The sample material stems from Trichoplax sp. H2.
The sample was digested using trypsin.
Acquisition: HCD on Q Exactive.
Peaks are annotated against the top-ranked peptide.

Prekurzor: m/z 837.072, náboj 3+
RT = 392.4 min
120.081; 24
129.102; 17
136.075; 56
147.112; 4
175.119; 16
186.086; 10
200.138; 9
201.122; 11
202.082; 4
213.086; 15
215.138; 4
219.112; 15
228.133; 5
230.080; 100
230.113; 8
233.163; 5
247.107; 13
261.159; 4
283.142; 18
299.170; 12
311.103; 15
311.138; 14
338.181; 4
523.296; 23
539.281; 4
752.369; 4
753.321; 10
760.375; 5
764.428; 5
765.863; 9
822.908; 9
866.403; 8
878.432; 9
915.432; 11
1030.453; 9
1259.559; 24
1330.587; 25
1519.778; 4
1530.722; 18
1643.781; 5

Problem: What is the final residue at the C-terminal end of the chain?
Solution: Arginine (R).

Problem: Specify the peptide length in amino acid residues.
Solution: Its length is 22 residues.

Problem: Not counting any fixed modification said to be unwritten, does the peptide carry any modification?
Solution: Yes. On the peptide: oxidation on M2.

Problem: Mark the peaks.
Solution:
136.075 imm Y
175.119 y(1)
186.086 int. AN
200.138 int. NI-CO
201.122 int. SL
228.133 int. NI
230.113 int. TQ
247.107 b(2)-CH4SO
299.170 int. LAN
311.103 b(2)
338.181 y(2)
523.296 y(4)
752.369 y(6)
753.321 b(7)
765.863 y(13)++
866.403 b(8)
915.432 y(7)
1030.453 y(8)
1259.559 y(10)
1330.587 y(11)
1530.722 y(13)
1643.781 y(14)

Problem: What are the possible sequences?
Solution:
1. YM[Oxidation]GSLANILSIATQDYNDGKYR: 99%

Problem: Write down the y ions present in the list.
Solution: y1, y2, y4, y6, y7, y8, y10, y11, y13 and y14.

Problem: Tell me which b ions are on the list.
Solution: b2, b7 and b8.